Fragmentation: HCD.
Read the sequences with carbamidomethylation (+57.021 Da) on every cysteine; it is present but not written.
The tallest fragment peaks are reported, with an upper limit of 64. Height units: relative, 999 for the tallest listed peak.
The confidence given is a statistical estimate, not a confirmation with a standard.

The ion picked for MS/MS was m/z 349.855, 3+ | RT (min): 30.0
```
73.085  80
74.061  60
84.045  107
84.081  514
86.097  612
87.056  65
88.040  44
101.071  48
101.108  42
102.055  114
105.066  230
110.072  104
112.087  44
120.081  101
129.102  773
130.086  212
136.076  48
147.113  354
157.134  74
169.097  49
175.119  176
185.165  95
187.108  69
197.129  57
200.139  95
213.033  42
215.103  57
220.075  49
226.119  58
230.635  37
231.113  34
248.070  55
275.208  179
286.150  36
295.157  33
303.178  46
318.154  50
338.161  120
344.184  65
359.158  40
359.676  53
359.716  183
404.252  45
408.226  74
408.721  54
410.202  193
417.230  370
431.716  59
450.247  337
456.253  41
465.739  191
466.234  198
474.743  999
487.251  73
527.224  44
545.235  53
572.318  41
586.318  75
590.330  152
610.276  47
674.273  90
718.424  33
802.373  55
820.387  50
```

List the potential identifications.
VDDKWEKK
Estimated probability: 0.99

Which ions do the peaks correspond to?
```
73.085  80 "none"
74.061  60 "y1++"
84.045  107 "immonium E-H2O"
84.081  514 "immonium K-NH3"
86.097  612 "none"
87.056  65 "none"
88.040  44 "immonium D"
101.071  48 "none"
101.108  42 "immonium K"
102.055  114 "immonium E"
105.066  230 "none"
110.072  104 "none"
112.087  44 "none"
120.081  101 "none"
129.102  773 "y1-H2O+"
130.086  212 "y1-NH3+"
136.076  48 "none"
147.113  354 "y1+"
157.134  74 "none"
169.097  49 "none"
175.119  176 "none"
185.165  95 "none"
187.108  69 "a2+"
197.129  57 "none"
200.139  95 "none"
213.033  42 "none"
215.103  57 "b2+"
220.075  49 "none"
226.119  58 "none"
230.635  37 "none"
231.113  34 "none"
248.070  55 "none"
275.208  179 "y2+"
286.150  36 "none"
295.157  33 "none"
303.178  46 "none"
318.154  50 "none"
338.161  120 "none"
344.184  65 "none"
359.158  40 "int(DDK)"
359.676  53 "none"
359.716  183 "y5++"
404.252  45 "y3+"
408.226  74 "y6-H2O++"
408.721  54 "y6-NH3++"
410.202  193 "none"
417.230  370 "y6++"
431.716  59 "none"
450.247  337 "none"
456.253  41 "none"
465.739  191 "y7-H2O++"
466.234  198 "y7-NH3++"
474.743  999 "y7++"
487.251  73 "none"
527.224  44 "none"
545.235  53 "int(DDKW)"
572.318  41 "y4-H2O+"
586.318  75 "none"
590.330  152 "y4+"
610.276  47 "none"
674.273  90 "none"
718.424  33 "y5+"
802.373  55 "none"
820.387  50 "none"
```

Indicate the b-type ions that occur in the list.
b2.

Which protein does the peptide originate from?
Vacuolar protein sorting-associated protein 35 (VPS35, Q96QK1), residues 549 to 556.

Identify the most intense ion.
m/z 474.743 = y7++; the last 7 residues (DDKWEKK), charge 2+.